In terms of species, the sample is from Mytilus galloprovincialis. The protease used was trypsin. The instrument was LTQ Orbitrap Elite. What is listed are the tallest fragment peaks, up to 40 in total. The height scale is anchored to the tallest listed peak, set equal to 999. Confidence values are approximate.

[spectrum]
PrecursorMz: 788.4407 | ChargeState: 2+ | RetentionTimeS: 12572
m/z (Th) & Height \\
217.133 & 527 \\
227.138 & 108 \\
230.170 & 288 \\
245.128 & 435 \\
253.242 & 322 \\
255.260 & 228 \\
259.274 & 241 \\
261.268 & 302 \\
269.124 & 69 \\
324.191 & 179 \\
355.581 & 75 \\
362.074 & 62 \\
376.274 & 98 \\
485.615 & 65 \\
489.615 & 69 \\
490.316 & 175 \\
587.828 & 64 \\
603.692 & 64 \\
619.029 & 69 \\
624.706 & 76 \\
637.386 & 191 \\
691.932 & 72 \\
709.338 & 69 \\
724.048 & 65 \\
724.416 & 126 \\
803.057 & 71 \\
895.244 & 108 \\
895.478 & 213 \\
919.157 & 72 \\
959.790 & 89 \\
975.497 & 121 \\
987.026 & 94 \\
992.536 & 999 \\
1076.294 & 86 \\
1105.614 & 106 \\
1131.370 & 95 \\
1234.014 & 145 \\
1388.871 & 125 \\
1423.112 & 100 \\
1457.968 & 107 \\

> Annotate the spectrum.
376.274 [y1], 490.316 [y2], 637.386 [y3], 724.416 [y4], 895.478 [y6], 992.536 [y7], 1105.614 [y8], 227.138 [b2], 324.191 [b3], 975.497 [y7-NH3], 269.124 [internal-PGN], 230.170 [cleaved tag]

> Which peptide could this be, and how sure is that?
1. [Acetyl]-ALPFLPGNSFNK[TMT6plex] (prob. 99%)

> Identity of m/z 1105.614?
The peak at m/z 1105.614 is the ion y8, which here means the last 8 residues (LPGNSFNK), charge 1+.

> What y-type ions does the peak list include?
y1, y2, y3, y4, y6, y7 and y8.

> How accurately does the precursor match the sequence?
By calculation the m/z is 788.4403, which means an error of +0.6 ppm.